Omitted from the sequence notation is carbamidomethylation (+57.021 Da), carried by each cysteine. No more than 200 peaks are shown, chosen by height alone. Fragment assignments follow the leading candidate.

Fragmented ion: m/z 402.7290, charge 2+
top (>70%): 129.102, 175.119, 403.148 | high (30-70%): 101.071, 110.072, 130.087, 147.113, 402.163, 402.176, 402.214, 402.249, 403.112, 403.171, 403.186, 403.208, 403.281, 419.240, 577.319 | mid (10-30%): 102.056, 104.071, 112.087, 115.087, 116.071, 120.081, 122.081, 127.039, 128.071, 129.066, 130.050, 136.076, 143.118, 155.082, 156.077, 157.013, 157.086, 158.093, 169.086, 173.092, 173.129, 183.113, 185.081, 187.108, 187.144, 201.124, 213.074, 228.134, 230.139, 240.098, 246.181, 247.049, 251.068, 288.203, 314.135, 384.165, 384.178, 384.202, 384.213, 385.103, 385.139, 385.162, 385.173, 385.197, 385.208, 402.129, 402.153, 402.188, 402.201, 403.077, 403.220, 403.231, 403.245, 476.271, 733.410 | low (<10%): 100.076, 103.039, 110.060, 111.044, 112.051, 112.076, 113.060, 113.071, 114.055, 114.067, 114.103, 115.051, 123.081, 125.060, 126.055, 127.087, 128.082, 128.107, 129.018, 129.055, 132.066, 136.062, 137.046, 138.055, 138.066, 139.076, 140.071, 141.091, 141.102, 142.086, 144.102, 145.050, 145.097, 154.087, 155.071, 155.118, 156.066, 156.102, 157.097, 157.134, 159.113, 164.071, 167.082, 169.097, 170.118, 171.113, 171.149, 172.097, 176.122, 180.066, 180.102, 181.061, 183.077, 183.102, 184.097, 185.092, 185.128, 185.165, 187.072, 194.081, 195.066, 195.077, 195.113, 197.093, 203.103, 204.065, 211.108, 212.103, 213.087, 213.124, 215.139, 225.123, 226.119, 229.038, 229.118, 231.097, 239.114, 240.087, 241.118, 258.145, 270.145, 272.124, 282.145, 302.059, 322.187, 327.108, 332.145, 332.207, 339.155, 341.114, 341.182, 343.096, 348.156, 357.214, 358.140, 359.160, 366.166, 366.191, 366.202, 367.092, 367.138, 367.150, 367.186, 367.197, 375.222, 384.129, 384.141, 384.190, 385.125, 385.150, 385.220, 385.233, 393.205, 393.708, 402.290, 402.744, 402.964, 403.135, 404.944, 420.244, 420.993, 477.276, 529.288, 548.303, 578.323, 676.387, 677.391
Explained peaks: 101.07 a2, 102.06 imm(E), 129.07 b2, 129.10 y1-H2O, 130.09 y1-NH3, 147.11 y1, 228.13 b3, 246.18 y2, 357.21 y3-H2O, 375.22 y3, 476.27 y4, 477.28 y4 iso1, 577.32 y5, 578.32 y5 iso1, 676.39 y6, 677.39 y6 iso1, 733.41 y7
Candidate peptides:
* AGVTTEVK | 99%
Calculated mass: 803.4389 Da
Error: +5.7 ppm
Bond coverage: 7 of 7
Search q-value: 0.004
Precursor neutral mass: 803.443 Da
Order not fixed by the main ion series: none

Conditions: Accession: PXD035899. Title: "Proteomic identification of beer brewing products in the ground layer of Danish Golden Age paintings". Sample conditions: material: painting ground layer (canvas). The enzyme used for digestion was trypsin. Recorded with HCD fragmentation (instrument: Q Exactive HF).